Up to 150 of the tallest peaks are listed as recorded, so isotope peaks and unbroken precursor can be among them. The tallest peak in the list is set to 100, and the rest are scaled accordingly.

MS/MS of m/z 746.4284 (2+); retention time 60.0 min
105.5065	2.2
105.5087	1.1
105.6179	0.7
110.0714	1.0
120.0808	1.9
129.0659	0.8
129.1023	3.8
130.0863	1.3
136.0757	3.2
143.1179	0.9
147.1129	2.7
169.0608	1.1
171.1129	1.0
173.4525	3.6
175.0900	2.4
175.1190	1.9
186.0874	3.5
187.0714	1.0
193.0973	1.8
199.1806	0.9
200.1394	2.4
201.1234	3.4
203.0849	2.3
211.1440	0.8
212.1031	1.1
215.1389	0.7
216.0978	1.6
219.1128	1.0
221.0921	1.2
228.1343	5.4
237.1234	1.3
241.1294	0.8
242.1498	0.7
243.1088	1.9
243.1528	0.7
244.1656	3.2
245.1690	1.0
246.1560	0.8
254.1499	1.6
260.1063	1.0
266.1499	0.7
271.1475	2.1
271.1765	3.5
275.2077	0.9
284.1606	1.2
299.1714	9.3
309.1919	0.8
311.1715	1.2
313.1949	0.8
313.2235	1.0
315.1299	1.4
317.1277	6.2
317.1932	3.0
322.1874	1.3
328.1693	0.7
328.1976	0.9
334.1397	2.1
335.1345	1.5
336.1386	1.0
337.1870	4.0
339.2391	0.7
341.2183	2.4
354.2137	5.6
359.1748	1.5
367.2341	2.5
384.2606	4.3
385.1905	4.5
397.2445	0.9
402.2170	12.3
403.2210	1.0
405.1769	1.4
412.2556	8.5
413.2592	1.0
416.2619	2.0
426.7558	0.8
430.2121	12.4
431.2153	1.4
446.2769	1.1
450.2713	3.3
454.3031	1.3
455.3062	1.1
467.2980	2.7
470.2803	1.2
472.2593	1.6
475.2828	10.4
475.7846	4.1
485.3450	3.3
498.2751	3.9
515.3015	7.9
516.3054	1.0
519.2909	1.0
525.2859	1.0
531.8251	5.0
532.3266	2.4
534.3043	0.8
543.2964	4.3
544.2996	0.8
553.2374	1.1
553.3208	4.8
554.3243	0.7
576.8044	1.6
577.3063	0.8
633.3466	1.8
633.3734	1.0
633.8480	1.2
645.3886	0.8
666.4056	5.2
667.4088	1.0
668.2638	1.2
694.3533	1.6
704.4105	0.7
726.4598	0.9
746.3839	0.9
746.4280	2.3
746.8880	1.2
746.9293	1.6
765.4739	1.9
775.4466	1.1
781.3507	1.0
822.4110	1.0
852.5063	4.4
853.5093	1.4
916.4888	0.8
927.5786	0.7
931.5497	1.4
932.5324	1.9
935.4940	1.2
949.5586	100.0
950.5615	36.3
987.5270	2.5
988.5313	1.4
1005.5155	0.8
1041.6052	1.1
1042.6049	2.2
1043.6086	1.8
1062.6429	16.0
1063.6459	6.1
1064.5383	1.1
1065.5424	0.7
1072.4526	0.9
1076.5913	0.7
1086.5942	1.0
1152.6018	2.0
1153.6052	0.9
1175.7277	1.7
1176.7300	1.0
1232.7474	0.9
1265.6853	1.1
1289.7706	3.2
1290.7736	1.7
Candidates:
1. MAGGLLPSVIHVAAR 99%
Chemical formula: C66H114N20O17S | Theoretical neutral mass: 1490.8392 Da | Explained intensity: 66% | Bond coverage: 13 of 14 | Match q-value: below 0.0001 | Protein match: Pyruvate-ferredoxin/flavodoxin oxidoreductase (por, A0AA86AQI5) | Residues: 100-114 | Species: Sulfurospirillum multivorans | Order not shown by the fragments: M1-A2
Peaks accounted for:
110.0714 → immonium H
129.0659 → AG internal
143.1179 → GL-CO internal
171.1129 → GL internal
175.0900 → a2+
175.1190 → y1+
186.0874 → AGG internal
203.0849 → b2+
211.1440 → LP internal
228.1343 → GGL internal
242.1498 → VAA internal
246.1560 → y2+
260.1063 → b3+
266.1499 → PSV-H2O internal
284.1606 → PSV internal
299.1714 → AGGL internal
317.1277 → b4+
317.1932 → y3+
341.2183 → GGLL internal
397.2445 → LPSV internal
402.2170 → a5+
403.2210 → a5+ 13C
416.2619 → y4+
426.7558 → y8++
430.2121 → b5+
431.2153 → b5+ 13C
475.2828 → y9++
475.7846 → y9++ 13C
515.3015 → a6+
516.3054 → a6+ 13C
525.2859 → b6-H2O+
531.8251 → y10++
532.3266 → y10++ 13C
534.3043 → PSVIH internal
543.2964 → b6+
544.2996 → b6+ 13C
553.3208 → y5+
554.3243 → y5+ 13C
633.3734 → PSVIHV internal
645.3886 → y13++
666.4056 → y6+
667.4088 → y6+ 13C
746.4280 → precursor++
746.9293 → precursor++ 13C
765.4739 → y7+
852.5063 → y8+
853.5093 → y8+ 13C
931.5497 → y9-H2O+
932.5324 → y9-NH3+
949.5586 → y9+
950.5615 → y9+ 13C
1062.6429 → y10+
1063.6459 → y10+ 13C
1076.5913 → b11+
1175.7277 → y11+
1176.7300 → y11+ 13C
1232.7474 → y12+
1289.7706 → y13+
1290.7736 → y13+ 13C

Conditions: The study's record names Sulfurospirillum multivorans and Sulfurospirillum cavolei NBRC 109482. Experimental condition: material: cells; extract: crude extract, short SDS gel cleanup. Proteins were subjected to digestion with trypsin. The instrument in this experiment was Orbitrap Fusion; ions were fragmented by HCD.